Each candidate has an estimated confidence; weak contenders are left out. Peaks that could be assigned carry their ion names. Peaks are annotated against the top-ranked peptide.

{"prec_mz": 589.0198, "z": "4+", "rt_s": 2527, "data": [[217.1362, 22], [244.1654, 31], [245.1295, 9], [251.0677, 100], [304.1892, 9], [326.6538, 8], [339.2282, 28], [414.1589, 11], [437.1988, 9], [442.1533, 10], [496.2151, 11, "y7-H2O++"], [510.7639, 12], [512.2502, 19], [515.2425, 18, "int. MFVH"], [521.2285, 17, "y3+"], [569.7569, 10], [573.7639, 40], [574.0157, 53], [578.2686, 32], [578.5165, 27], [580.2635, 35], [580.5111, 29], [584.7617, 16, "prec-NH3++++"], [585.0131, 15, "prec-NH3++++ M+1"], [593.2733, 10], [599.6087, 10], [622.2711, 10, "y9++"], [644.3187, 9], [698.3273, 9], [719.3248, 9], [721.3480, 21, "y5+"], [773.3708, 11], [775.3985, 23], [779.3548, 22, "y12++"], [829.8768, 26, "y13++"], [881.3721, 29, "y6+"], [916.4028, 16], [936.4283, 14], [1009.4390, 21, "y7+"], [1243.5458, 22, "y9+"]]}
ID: [+43.0058]-HMFVHTGEKPHQC[+57.0215]SIC[+57.0215]WR [high, 90%]
Intensity explained: 27% | Source protein: Zinc finger and BTB domain-containing protein 20 (ZBTB20, Q9HC78) | Protein positions: 596-613 | Neutral mass: 2352.050 Da | Stretches of unproven order: H1-H5, G7-K9, P10-H11, S14-I15, C16-R18

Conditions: Species: Homo sapiens. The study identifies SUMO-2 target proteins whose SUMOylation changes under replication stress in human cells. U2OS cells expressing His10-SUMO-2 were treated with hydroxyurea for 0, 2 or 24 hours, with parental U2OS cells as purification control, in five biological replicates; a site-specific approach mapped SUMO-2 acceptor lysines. The sample was digested using trypsin. Fragmentation method: HCD.